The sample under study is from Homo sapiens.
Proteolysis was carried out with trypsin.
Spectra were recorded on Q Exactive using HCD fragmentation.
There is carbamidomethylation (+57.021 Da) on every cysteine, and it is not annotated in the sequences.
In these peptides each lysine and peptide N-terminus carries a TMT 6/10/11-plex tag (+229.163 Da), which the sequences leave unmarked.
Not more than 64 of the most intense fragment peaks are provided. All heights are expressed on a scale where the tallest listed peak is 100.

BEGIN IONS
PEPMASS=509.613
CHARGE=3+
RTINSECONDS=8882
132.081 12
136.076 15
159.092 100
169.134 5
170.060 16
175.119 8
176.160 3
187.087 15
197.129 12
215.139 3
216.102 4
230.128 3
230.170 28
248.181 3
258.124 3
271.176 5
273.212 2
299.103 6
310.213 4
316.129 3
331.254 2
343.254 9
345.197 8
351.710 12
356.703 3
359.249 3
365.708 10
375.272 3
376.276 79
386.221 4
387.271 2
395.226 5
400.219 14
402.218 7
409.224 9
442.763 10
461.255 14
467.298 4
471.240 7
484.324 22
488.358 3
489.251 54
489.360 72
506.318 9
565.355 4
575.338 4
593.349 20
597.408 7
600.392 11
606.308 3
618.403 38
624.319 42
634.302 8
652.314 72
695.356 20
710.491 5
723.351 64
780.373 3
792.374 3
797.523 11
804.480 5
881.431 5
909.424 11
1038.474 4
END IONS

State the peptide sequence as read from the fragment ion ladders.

The 3+ precursor ion, m/z 509.613, has neutral mass 1525.817 Da.

y ions in order from the C-terminus, measured from water plus a proton (19.018):
y1 376.276: +357.258 = K(+229.16)
y2 489.360: +113.084 = L/I
y3 618.403: +129.043 = E
y4 804.480: +186.077 = W
What remains between the final y ion and the whole peptide (MH+)? 722.34 = unidentified residues

b-ion series, N-terminus onward, starting at 1.007 (a proton):
b1 345.197: +344.190 = D with the terminal +229.16
b2 402.218: +57.021 = G
b3 489.251: +87.033 = S
b4 652.314: +163.063 = Y
b5 723.351: +71.037 = A
b6 909.424: +186.073 = W
b7 1038.474: +129.050 = E
From: last b ion; to: whole peptide (MH+ - H2O); difference: 470.34 = a gap that could be K(+229.16) + L/I

The assignment is DGSYAWEIK, and calculation gives its mass as 1525.818 Da. The steps do not tell L from I, so the letters chosen there are not shown by the ladders.

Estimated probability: 99%
Peak assignments:
136.076: Imm-Y
159.092: Imm-W
230.128: internal-AW-CO
230.170: tag ion
258.124: internal-AW
316.129: internal-WE
345.197: b1
359.249: y1-NH3
376.276: y1
402.218: b2
461.255: a3
471.240: b3-H2O
489.251: b3
489.360: y2
600.392: y3-H2O
618.403: y3
624.319: a4
634.302: b4-H2O
652.314: b4
695.356: a5
723.351: b5
804.480: y4
881.431: a6
909.424: b6
1038.474: b7